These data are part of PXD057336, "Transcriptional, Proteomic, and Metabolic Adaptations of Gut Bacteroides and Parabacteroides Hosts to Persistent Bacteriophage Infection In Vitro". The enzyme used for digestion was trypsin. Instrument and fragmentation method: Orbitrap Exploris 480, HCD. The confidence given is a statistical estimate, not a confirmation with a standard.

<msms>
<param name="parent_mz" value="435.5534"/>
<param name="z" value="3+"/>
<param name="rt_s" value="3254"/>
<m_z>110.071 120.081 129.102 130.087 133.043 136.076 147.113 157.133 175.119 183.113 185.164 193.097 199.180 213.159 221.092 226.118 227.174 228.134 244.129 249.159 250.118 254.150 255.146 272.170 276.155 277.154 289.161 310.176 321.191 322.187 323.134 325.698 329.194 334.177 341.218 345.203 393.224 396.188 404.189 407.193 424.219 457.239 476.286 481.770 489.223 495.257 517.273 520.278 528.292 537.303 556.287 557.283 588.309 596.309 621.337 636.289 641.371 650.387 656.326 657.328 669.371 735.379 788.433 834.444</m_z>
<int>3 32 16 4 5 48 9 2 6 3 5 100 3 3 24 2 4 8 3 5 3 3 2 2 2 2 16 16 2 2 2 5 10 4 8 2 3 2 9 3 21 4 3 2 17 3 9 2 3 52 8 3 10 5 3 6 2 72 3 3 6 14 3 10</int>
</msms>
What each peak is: 175.119: y1 +R; 272.170: y2 +P; 329.194: y3 +G; 489.223: y4 +C[+57.0215]; 636.289: y5 +F; 322.187: b3 +LAH; 393.224: b4 +A; 556.287: b5 +Y; 669.371: b6 +L; 255.146: y2-NH3; 157.133: a2; 528.292: a5; 641.371: a6; 495.257: internal-AYLF; 110.071: H immonium; 120.081: F immonium; 133.043: C(cam) immonium; 136.076: Y immonium
Call: LAHAYLFC[+57.0215]GPR (prob. 0.90)
Chemical formula: C60H89N17O14S
Calculated mass: 1303.6496 Da
Precursor error: -8.6 ppm
Bonds covered: 8 of 10
Observed mass: 1303.638 Da
Order taken from the database: L1-H3
Further peaks fit a co-eluting peptide: LNDKVFALDNR, charge 3, m/z 435.57; its peaks: 228.134: b2; 289.161: y2; 404.189: y3; 517.273: y4; 588.309: y5; 735.379: y6; 788.433: b7; 834.444: y7